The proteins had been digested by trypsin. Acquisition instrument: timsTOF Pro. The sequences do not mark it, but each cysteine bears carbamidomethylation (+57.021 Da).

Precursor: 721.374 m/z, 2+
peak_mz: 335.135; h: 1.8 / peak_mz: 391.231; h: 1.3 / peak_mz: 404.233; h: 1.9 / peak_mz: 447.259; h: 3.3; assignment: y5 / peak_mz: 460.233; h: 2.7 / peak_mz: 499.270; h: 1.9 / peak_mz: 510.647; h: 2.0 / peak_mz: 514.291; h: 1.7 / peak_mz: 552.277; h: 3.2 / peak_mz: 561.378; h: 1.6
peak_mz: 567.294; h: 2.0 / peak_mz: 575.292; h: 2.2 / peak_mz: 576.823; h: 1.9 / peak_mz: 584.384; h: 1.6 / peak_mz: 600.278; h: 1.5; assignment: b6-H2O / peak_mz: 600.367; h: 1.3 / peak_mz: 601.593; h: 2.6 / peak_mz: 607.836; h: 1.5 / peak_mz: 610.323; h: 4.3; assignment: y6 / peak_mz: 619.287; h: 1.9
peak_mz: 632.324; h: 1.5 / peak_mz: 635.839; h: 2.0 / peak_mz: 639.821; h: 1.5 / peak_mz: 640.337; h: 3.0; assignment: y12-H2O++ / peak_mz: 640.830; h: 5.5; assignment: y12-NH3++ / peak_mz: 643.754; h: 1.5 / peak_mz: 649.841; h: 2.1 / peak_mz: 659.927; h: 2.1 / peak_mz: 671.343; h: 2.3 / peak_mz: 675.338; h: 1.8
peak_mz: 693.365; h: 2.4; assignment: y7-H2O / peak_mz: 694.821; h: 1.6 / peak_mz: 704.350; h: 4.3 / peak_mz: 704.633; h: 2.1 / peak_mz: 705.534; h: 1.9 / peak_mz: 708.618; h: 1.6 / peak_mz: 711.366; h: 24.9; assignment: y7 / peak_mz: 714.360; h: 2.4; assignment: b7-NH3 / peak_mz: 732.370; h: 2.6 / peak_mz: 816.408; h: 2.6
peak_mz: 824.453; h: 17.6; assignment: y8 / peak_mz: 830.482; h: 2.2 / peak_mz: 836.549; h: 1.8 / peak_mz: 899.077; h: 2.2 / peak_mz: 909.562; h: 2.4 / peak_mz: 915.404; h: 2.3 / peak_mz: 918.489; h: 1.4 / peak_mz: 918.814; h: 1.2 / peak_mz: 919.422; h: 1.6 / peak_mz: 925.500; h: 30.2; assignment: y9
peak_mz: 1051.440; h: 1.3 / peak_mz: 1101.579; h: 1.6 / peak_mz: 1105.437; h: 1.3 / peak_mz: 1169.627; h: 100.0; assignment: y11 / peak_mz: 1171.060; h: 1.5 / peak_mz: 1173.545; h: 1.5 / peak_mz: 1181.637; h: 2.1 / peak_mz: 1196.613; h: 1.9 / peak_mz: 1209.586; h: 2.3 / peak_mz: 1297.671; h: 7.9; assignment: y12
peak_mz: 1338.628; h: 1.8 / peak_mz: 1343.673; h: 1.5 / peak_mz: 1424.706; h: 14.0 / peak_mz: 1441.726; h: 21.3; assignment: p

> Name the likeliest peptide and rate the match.
GSQPFTLTYGGVSK, probability 0.99

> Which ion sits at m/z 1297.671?
m/z 1297.671 corresponds to y12, i.e. the last 12 residues (QPFTLTYGGVSK), charge 1+.

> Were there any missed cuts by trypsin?
It has none.

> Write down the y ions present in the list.
y5, y6, y7, y8, y9, y11 and y12.